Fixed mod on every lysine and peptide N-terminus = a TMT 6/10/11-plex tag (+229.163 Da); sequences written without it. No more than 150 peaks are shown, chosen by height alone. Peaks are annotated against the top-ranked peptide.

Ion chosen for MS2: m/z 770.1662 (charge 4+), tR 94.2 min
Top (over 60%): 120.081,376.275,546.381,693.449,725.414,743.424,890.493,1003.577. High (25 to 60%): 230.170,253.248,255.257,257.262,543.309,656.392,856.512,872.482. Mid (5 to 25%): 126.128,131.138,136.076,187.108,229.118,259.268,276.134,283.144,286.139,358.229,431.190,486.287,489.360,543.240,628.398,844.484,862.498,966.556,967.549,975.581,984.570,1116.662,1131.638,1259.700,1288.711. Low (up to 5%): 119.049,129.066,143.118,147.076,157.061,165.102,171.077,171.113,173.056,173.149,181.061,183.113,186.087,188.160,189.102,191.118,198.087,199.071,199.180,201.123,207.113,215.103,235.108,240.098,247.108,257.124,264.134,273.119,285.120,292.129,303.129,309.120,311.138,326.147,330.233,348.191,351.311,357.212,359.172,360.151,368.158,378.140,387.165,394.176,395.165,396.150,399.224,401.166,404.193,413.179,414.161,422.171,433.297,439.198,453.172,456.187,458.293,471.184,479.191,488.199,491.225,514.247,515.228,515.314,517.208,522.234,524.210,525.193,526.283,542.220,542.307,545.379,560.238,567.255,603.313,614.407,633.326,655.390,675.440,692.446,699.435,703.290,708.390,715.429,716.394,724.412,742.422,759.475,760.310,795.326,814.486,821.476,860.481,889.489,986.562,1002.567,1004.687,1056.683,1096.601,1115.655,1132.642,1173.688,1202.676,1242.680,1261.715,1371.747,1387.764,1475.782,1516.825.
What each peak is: {"376.275": "y1", "489.360": "y2", "546.381": "y3", "693.449": "y4", "856.512": "y5", "984.570": "y6", "1131.638": "y7", "1202.676": "y8", "1259.700": "y9", "358.229": "b1", "486.287": "b2", "543.309": "b3", "656.392": "b4", "743.424": "b5", "890.493": "b6", "1003.577": "b7", "1116.662": "b8", "1173.688": "b9", "1288.711": "b10", "1516.825": "b12", "675.440": "y4-H2O", "967.549": "y6-NH3", "1242.680": "y9-NH3", "526.283": "b3-NH3", "725.414": "b5-H2O", "872.482": "b6-H2O", "330.233": "a1", "458.293": "a2", "515.314": "a3", "628.398": "a4", "715.429": "a5", "862.498": "a6", "975.581": "a7", "129.066": "GA internal", "143.118": "GI-CO internal", "171.113": "GI internal", "173.056": "GD internal", "183.113": "IS-H2O internal", "186.087": "QG internal", "187.108": "DV-CO internal", "201.123": "IS internal", "207.113": "SF-CO internal", "215.103": "DV internal", "229.118": "VE internal", "235.108": "SF internal", "257.124": "QGA internal", "264.134": "QY-CO internal", "273.119": "SQG internal", "276.134": "FQ internal", "283.144": "YF-CO internal", "285.120": "SSQ-H2O internal", "286.139": "IGD internal", "292.129": "QY internal", "303.129": "SSQ internal", "311.138": "YF internal", "348.191": "ISF internal", "360.151": "SSQG internal", "368.158": "YFG internal", "399.224": "LIGD internal", "401.166": "GDVE internal", "404.193": "QGAF internal", "439.198": "FQY internal", "120.081": "imm(F)", "136.076": "imm(Y)", "230.170": "tag ion", "126.128": "tag reporter", "131.138": "tag reporter", "1132.642": "y7 isotope"}
Peptide matches:
1. QQGISFLIGDVESSQGAFQYFGLK 99%
Modified residues: only the fixed ones; Calculated monoisotopic mass: 3076.6275 Da; Share of listed intensity explained: 82%; Bonds covered: 20 of 23; Observed mass: 3076.636 Da

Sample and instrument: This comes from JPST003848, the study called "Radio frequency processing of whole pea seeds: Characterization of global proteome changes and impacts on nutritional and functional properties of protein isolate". Taxon: Lathyrus oleraceus subsp. oleraceus. Sample conditions: material: seed protein isolate. Protein digestion was performed with trypsin. Mass spectrometer used: Q Exactive.